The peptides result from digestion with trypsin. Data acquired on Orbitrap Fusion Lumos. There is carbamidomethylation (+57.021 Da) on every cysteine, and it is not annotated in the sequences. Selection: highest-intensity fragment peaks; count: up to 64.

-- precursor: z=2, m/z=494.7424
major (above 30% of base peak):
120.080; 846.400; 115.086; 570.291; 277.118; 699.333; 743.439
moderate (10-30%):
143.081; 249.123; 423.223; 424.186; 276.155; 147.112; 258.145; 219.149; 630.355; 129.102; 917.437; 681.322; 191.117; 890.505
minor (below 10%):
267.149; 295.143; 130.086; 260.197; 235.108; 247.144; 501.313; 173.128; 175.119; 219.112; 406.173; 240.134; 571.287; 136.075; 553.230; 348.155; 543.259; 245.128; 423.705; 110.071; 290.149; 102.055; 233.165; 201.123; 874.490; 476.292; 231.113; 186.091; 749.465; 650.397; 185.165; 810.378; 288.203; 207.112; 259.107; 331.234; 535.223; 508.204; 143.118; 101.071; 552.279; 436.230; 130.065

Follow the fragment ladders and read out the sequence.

Precursor neutral mass is 987.470 Da (m/z 494.7424, charge state 2+).

y ions in order from the C-terminus, measured from water plus a proton (19.018):
y1 147.112: +128.094 = K
y2 276.155: +129.043 = E
y3 423.223: +147.068 = F
y4 570.291: +147.068 = F
y5 699.333: +129.042 = E
y6 846.400: +147.067 = F
y7 917.437: +71.037 = A
From the end of the y ladder to the whole peptide (MH+): 71.04 = A

Here is the b series, read from the N-terminus and starting from a proton (1.007):
b2 143.081: +142.074 = perhaps A + A
b3 290.149: +147.068 = F

The peptide matched here is AAFEFFEK; its mass is calculated as 987.470 Da.

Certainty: high, 99%
Annotation:
m/z 147.112: y1
m/z 276.155: y2
m/z 423.223: y3
m/z 570.291: y4
m/z 699.333: y5
m/z 846.400: y6
m/z 423.705: y6²⁺
m/z 917.437: y7
m/z 143.081: b2
m/z 290.149: b3
m/z 129.102: y1-H2O
m/z 130.086: y1-NH3
m/z 258.145: y2-H2O
m/z 552.279: y4-H2O
m/z 681.322: y5-H2O
m/z 115.086: a2
m/z 191.117: internal AF-CO
m/z 219.112: internal AF
m/z 249.123: internal FE-CO
m/z 259.107: internal FE-H2O
m/z 267.149: internal FF-CO
m/z 277.118: internal FE
m/z 295.143: internal FF
m/z 348.155: internal AFE
m/z 406.173: internal FEF-H2O
m/z 424.186: internal FEF
m/z 553.230: internal EFFE
m/z 102.055: E immonium
m/z 120.080: F immonium
Probable second peptide in the scan: VFLENVIR (2+, m/z 495.29): y1 175.119, b2 247.144, y2 288.203, y4 501.313, y5 630.355, y6 743.439, y7 890.505